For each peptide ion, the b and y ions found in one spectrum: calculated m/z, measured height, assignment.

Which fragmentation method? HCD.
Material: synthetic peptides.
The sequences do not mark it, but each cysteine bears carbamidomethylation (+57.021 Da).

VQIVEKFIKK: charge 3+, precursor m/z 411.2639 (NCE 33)
{792.498, 100%} [y6]
{147.113, 87%} [y1]
{891.566, 83%} [y7]
{228.134, 82%} [b2]
{275.208, 74%} [y2]
{535.360, 69%} [y4]
{663.455, 60%} [y5]
{446.287, 49%} [y7++]
{388.292, 36%} [y3]
{502.829, 34%} [y8++]
{341.218, 20%} [b3]
{396.753, 11%} [y6++]
{332.231, 7%} [y5++]
{268.184, 6%} [y4++]
{566.858, 6%} [y9++]
{1004.650, 5%} [y8]
{440.287, 3%} [b4]

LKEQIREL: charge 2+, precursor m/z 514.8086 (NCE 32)
{787.431, 100%} [y6]
{458.267, 46%} [y7++]
{658.388, 25%} [y5]
{915.526, 10%} [y7]
{242.186, 9%} [b2]
{530.330, 8%} [y4]
{417.246, 7%} [y3]
{371.229, 5%} [b3]
{449.261, 3%} [b7++]
{132.102, 1%} [y1]
{768.473, 1%} [b6]
{897.515, 1%} [b7]

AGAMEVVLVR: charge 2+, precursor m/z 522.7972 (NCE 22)
{714.451, 100%} [y6]
{585.408, 78%} [y5]
{486.340, 69%} [y4]
{200.103, 39%} [b3]
{845.491, 37%} [y7]
{423.249, 35%} [y7++]
{387.271, 34%} [y3]
{460.186, 28%} [b5]
{559.254, 24%} [b6]
{274.187, 23%} [y2]
{331.143, 22%} [b4]
{175.119, 18%} [y1]
{458.768, 18%} [y8++]
{658.323, 15%} [b7]
{771.407, 11%} [b8]
{129.066, 10%} [b2]
{916.528, 7%} [y8]
{870.475, 6%} [b9]
{487.279, 5%} [y9++]
{973.550, 5%} [y9]

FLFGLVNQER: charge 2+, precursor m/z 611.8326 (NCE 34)
{962.505, 100%} [y8]
{815.437, 70%} [y7]
{645.331, 43%} [y5]
{261.160, 32%} [b2]
{546.263, 30%} [y4]
{758.416, 15%} [y6]
{175.119, 9%} [y1]
{1075.589, 5%} [y9]
{432.220, 4%} [y3]
{304.162, 3%} [y2]
{465.250, 3%} [b4]
{481.756, 2%} [y8++]
{379.711, 1%} [y6++]
{408.228, 1%} [b3]

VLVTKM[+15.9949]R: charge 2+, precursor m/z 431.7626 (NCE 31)
{650.365, 100%} [y5]
{213.160, 86%} [b2]
{551.297, 78%} [y4]
{382.228, 54%} [y6++]
{175.119, 46%} [y1]
{325.686, 46%} [y5++]
{450.249, 17%} [y3]
{276.152, 13%} [y4++]
{763.449, 13%} [y6]
{312.228, 4%} [b3]
{322.154, 4%} [y2]

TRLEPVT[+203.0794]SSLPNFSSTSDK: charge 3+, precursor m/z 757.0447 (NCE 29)
{982.448, 100%} [y9]
{491.727, 36%} [y9++]
{500.283, 19%} [b4]
{696.404, 16%} [b6]
{624.284, 13%} [y6]
{537.251, 9%} [y5]
{771.352, 9%} [y7]
{147.113, 7%} [y1]
{349.172, 7%} [y3]
{450.219, 6%} [y4]
{960.981, 5%} [b16++]
{1095.532, 5%} [y10]
{1269.596, 5%} [y12]
{262.140, 4%} [y2]
{1182.564, 4%} [y11]
{1287.679, 4%} [b10]
{548.269, 3%} [y10++]
{299.171, 2%} [b5++]
{597.336, 2%} [b5]
{348.706, 1%} [b6++]
{371.240, 1%} [b3]
{1174.595, 1%} [b9]

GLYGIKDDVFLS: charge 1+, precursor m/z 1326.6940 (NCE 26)
{961.499, 100%} [b9]
{1221.651, 98%} [b11]
{1108.567, 68%} [b10]
{862.430, 47%} [b8]
{823.420, 37%} [y7]
{391.198, 34%} [b4]
{504.282, 26%} [b5]
{747.404, 26%} [b7]
{1156.589, 15%} [y10]
{993.525, 14%} [y9]
{632.377, 7%} [b6]
{334.176, 4%} [b3]
{936.504, 3%} [y8]

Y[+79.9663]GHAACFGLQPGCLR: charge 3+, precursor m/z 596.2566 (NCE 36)
{602.308, 100%} [y5]
{944.312, 36%} [b8]
{175.119, 21%} [y1]
{301.658, 16%} [y5++]
{505.255, 14%} [y4]
{740.222, 13%} [b6]
{301.058, 12%} [b2]
{580.192, 12%} [b5]
{730.366, 11%} [y6]
{509.154, 6%} [b4]
{288.203, 4%} [y2]
{438.117, 4%} [b3]
{472.660, 4%} [b8++]
{887.291, 4%} [b7]

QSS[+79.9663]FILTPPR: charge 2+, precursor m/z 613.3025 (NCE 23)
{369.224, 100%} [y3]
{583.356, 50%} [y5]
{470.272, 39%} [y4]
{696.440, 11%} [y6]
{272.172, 9%} [y2]
{175.119, 6%} [y1]
{216.098, 6%} [b2]
{857.380, 6%} [b7]
{1010.507, 5%} [y8]
{530.165, 4%} [b4]
{756.333, 4%} [b6]

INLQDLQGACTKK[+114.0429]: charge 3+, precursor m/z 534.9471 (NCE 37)
{228.134, 100%} [b2]
{778.388, 83%} [y6]
{650.329, 53%} [y4]
{389.251, 50%} [y2]
{584.304, 50%} [b5]
{721.366, 39%} [y5]
{490.298, 38%} [y3]
{261.156, 37%} [y1]
{341.218, 28%} [b3]
{1134.557, 11%} [y9]
{1019.530, 9%} [y8]
{697.388, 8%} [b6]
{906.446, 7%} [y7]

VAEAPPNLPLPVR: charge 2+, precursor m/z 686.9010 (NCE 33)
{501.808, 100%} [y9++]
{1002.609, 71%} [y9]
{581.377, 35%} [y5]
{171.113, 31%} [b2]
{905.557, 31%} [y8]
{300.155, 28%} [b3]
{453.282, 11%} [y8++]
{1073.647, 10%} [y10]
{694.461, 8%} [y6]
{371.240, 7%} [y3]
{175.119, 6%} [y1]
{371.193, 6%} [b4]
{808.504, 6%} [y7]
{1202.689, 5%} [y11]
{484.324, 2%} [y4]
{537.327, 1%} [y10++]
{1273.726, 1%} [y12]

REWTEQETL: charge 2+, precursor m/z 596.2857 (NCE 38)
{702.321, 100%} [b5]
{830.379, 57%} [b6]
{233.150, 46%} [y2]
{959.422, 46%} [b7]
{132.102, 33%} [y1]
{573.278, 30%} [b4]
{472.230, 19%} [b3]
{286.151, 15%} [b2]
{1060.469, 6%} [b8]
{720.341, 5%} [y6]
{480.215, 3%} [b7++]

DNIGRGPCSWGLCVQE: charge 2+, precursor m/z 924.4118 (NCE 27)
{276.119, 100%} [y2]
{1143.500, 76%} [b10]
{1313.606, 71%} [b12]
{535.218, 48%} [y4]
{230.077, 47%} [b2]
{870.389, 45%} [b8]
{737.322, 43%} [b13++]
{957.421, 41%} [b9]
{556.284, 40%} [b5]
{600.764, 31%} [b11++]
{1200.521, 30%} [b11]
{375.187, 28%} [y3]
{657.306, 27%} [b12++]
{705.324, 20%} [y6]
{613.305, 19%} [b6]
{1473.636, 19%} [b13]
{786.856, 18%} [b14++]
{891.403, 18%} [y7]
{648.302, 13%} [y5]
{1572.705, 13%} [b14]
{753.335, 10%} [y13++]
{148.060, 8%} [y1]
{809.877, 8%} [y14++]
{343.161, 7%} [b3]
{710.358, 7%} [b7]
{572.254, 6%} [b10++]
{1505.662, 6%} [y13]
{978.435, 5%} [y8]
{1292.540, 5%} [y11]

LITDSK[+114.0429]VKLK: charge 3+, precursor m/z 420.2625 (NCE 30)
{516.806, 100%} [y8++]
{147.113, 46%} [y1]
{816.530, 36%} [y6]
{260.197, 27%} [y2]
{408.769, 27%} [y6++]
{227.175, 23%} [b2]
{466.282, 22%} [y7++]
{487.360, 19%} [y4]
{931.557, 17%} [y7]
{388.292, 16%} [y3]
{573.348, 13%} [y9++]
{729.498, 9%} [y5]
{1032.605, 8%} [y8]